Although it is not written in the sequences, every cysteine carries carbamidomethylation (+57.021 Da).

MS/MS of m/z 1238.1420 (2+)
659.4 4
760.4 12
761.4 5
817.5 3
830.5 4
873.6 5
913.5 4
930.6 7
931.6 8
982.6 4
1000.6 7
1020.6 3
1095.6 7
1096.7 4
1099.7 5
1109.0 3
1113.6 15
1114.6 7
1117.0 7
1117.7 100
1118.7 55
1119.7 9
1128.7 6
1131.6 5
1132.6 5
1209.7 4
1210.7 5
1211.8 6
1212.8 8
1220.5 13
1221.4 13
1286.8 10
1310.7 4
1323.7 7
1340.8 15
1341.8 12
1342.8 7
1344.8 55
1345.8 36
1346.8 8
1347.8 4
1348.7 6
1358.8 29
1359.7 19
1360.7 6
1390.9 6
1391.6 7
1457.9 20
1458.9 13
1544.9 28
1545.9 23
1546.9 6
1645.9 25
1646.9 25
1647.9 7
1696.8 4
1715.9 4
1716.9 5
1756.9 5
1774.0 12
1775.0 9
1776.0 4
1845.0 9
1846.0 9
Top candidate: IELSGMAQTSINLPFITATADGPK (99%)
Modified residues: none | Error: -1.3 ppm | Explained intensity: 76% | Backbone bonds with an ion: 11 of 23 | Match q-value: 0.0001 | Precursor neutral mass: 2474.269 Da | Residues whose order the peaks leave open: I1-M6, N12-L13, A18-K24
Peak labels: 659.4 [y7] | 760.4 [y8] | 873.6 [y9] | 1020.6 [y10] | 1117.7 [y11] | 1344.8 [y13] | 1457.9 [y14] | 1544.9 [y15] | 1645.9 [y16] | 1774.0 [y17] | 1845.0 [y18] | 830.5 [b8] | 931.6 [b9] | 1131.6 [b11] | 1358.8 [b13] | 1715.9 [b16] | 1099.7 [y11-H2O] | 1212.8 [y12-H2O] | 1756.9 [y17-NH3] | 913.5 [b9-H2O] | 1000.6 [b10-H2O] | 1113.6 [b11-H2O] | 1340.8 [b13-H2O] | 761.4 [y8 13C] | 1118.7 [y11 13C] | 1132.6 [b11 13C] | 1341.8 [b13-H2O 13C] | 1345.8 [y13 13C] | 1359.7 [b13 13C] | 1458.9 [y14 13C] | 1545.9 [y15 13C] | 1646.9 [y16 13C] | 1716.9 [b16 13C] | 1775.0 [y17 13C] | 1846.0 [y18 13C]

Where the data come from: Sample origin: Chlamydomonas reinhardtii. Experimental condition: run type: fraction series; material: whole cells; fraction: 50. Digestion protease: trypsin. The fragmentation method was CID. Fragments were measured at unit resolution, so match them within 0.5 m/z.